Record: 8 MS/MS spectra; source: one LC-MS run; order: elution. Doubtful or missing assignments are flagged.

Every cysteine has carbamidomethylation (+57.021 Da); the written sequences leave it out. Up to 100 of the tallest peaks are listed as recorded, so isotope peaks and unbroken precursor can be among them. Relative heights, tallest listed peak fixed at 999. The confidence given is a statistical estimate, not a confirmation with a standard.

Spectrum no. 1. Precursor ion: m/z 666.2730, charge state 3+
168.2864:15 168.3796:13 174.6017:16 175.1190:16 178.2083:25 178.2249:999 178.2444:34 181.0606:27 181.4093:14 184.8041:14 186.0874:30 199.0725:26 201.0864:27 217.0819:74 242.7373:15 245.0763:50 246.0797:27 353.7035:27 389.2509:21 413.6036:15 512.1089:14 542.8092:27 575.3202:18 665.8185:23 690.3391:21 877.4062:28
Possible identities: no confident match

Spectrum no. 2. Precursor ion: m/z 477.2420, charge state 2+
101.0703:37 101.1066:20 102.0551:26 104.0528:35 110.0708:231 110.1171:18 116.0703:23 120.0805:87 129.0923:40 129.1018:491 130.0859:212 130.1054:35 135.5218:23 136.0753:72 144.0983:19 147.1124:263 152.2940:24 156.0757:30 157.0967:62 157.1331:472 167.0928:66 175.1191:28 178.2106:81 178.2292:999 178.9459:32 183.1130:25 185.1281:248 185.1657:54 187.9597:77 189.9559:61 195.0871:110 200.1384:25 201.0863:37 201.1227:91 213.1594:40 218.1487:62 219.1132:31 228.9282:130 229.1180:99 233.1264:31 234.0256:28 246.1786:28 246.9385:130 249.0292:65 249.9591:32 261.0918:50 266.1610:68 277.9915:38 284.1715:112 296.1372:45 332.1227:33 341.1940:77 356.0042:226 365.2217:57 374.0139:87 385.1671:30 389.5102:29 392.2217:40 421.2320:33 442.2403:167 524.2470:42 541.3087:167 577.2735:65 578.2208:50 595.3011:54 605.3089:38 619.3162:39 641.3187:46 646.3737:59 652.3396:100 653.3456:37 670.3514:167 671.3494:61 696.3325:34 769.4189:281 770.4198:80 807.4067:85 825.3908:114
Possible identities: {"KAEMEFAK": 0.65}
Ions assigned:
129.1018	y1-H2O+
147.1124	y1+
130.0859	y1-NH3+
825.3908	y7+
201.1227	y2-NH3+
120.0805	imm(F)
218.1487	y2+
365.2217	y3+
130.1054	y1-H2O+ isotope
104.0528	imm(M)
102.0551	imm(E)
200.1384	b2+
183.1130	b2-NH3+
101.1066	a1+

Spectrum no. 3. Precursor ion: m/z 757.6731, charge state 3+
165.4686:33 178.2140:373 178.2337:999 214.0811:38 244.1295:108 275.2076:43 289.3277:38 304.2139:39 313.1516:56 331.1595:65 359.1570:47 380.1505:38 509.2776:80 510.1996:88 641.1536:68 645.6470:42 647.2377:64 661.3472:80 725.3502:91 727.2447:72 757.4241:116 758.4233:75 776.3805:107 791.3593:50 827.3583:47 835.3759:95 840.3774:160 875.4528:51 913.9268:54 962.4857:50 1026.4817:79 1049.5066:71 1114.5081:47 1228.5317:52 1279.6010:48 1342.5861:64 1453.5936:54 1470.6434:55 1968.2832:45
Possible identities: not identified

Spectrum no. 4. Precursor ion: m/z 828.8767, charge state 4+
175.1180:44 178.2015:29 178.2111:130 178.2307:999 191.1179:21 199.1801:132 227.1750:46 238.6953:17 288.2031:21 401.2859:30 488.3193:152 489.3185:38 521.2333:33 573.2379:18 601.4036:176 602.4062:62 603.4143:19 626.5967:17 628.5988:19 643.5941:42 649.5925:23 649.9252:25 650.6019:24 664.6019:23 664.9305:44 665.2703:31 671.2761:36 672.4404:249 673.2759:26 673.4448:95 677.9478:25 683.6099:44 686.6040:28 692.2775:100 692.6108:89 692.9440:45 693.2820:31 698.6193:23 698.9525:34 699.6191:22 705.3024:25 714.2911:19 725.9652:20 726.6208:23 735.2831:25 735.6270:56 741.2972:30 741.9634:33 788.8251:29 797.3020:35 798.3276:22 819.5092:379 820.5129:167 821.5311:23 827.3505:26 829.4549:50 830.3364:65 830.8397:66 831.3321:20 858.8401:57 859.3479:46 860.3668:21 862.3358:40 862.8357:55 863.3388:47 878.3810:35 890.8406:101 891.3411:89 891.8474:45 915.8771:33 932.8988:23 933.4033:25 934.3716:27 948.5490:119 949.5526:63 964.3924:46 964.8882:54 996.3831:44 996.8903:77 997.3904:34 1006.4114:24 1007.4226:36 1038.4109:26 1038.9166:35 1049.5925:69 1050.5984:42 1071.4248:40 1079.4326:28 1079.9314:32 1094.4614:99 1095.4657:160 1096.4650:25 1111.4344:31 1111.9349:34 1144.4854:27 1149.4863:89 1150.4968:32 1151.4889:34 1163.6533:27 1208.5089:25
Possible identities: unidentified

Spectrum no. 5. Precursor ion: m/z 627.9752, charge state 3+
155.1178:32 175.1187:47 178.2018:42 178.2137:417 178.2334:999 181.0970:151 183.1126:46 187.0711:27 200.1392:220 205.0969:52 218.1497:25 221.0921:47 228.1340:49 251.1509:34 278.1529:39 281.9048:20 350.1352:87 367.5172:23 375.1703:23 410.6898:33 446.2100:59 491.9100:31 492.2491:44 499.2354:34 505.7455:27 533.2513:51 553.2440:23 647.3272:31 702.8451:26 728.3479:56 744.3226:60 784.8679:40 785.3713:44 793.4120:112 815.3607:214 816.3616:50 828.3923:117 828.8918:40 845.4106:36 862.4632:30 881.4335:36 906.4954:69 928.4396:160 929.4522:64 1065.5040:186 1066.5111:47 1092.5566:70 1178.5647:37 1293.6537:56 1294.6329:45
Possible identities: unidentified

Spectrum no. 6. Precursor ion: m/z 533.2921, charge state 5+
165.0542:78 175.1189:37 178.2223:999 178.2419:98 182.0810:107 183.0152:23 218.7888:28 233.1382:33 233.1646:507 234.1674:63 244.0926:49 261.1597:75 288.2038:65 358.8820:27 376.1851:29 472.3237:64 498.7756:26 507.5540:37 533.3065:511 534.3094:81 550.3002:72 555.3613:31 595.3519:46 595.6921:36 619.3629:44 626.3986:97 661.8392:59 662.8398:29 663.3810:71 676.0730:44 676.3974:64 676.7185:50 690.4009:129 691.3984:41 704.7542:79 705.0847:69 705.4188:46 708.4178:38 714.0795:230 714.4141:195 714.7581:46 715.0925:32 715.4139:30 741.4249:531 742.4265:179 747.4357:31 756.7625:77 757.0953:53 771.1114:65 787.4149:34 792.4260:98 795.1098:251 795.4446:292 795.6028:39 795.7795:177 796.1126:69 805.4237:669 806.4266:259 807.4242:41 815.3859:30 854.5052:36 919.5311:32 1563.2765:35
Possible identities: no peptide assigned

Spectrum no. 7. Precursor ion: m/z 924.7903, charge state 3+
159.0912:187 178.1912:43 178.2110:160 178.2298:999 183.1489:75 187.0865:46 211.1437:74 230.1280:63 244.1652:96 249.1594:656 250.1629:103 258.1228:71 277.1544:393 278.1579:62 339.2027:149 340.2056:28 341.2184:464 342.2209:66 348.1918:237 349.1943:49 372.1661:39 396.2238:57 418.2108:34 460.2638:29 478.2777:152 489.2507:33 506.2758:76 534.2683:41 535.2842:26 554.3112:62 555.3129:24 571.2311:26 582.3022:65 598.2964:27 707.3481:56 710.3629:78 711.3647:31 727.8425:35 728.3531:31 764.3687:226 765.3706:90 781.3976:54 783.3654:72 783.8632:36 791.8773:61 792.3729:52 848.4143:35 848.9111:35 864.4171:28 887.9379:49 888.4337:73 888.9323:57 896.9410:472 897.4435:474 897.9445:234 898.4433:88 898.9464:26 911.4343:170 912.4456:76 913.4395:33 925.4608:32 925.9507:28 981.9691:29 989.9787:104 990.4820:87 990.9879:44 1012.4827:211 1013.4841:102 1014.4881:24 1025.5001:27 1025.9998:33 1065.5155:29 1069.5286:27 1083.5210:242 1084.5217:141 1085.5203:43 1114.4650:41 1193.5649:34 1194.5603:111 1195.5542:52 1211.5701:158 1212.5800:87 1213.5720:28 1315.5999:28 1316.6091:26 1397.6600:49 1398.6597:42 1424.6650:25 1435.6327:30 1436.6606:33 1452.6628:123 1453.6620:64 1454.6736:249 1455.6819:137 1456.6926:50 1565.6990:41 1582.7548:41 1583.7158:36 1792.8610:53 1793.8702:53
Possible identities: no reliable match

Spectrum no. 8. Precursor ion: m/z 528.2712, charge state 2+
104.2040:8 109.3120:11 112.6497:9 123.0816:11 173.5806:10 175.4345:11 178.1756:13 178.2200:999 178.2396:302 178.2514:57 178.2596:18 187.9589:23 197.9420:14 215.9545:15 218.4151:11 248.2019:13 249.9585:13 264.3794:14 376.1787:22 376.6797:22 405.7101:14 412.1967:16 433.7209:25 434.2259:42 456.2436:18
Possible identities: no peptide assigned

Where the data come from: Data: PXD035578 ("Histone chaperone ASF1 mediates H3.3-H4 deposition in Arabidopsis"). Sample organism: Arabidopsis thaliana. Recorded for this sample: strain: Col-0; method: IP-MS, 140 min gradient, Orbitrap. Digestion protease: trypsin. The experiment used HCD for fragmentation.